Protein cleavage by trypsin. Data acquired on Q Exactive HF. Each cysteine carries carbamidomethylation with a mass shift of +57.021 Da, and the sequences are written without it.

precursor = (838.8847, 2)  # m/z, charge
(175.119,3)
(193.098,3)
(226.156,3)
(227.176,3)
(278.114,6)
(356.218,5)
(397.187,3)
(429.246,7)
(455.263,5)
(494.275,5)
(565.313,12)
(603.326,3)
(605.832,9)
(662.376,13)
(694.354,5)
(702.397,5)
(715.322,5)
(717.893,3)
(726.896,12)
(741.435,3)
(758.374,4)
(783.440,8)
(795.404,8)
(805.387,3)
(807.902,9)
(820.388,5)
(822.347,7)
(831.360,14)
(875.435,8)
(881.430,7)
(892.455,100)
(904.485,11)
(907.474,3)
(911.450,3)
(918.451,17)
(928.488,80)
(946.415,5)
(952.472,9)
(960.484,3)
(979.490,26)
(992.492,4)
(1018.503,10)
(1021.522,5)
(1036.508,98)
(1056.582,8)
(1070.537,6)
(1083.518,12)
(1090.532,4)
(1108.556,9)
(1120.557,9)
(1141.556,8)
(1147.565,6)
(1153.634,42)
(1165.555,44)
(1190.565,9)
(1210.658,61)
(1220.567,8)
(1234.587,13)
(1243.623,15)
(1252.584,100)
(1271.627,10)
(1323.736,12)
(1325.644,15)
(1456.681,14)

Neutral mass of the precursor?
M = (m/z − 1.00728) × 2 = 1675.755 Da.

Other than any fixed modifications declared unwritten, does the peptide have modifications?
Negative.

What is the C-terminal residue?
That is arginine (R).

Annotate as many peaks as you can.
175.119 = y1 +R | 494.275 = y4 +GVY | 565.313 = y5 +A | 694.354 = y6 +E | 795.404 = y7 +T | 892.455 = y8 +P | 979.490 = y9 +S | 1036.508 = y10 +G | 1165.555 = y11 +E | 1252.584 = y12 +S | 1456.681 = y14 +GF | 278.114 = b3 +GYG | 875.435 = y8-NH3 | 1018.503 = y10-H2O | 1234.587 = y12-H2O | 193.098 = a2

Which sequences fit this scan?
1. GYGFSEGSPTEAGVYR (99%)

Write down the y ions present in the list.
y1, y4, y5, y6, y7, y8, y9, y10, y11, y12 and y14.

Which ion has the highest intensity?
That's y12 at m/z 1252.584, in other words the last 12 residues (SEGSPTEAGVYR), charge 1+.

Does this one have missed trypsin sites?
There are none.

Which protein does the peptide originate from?
Phospholipase/carboxylesterase (BN1205_058030, B9PX11, Toxoplasma gondii), residues 148 to 163.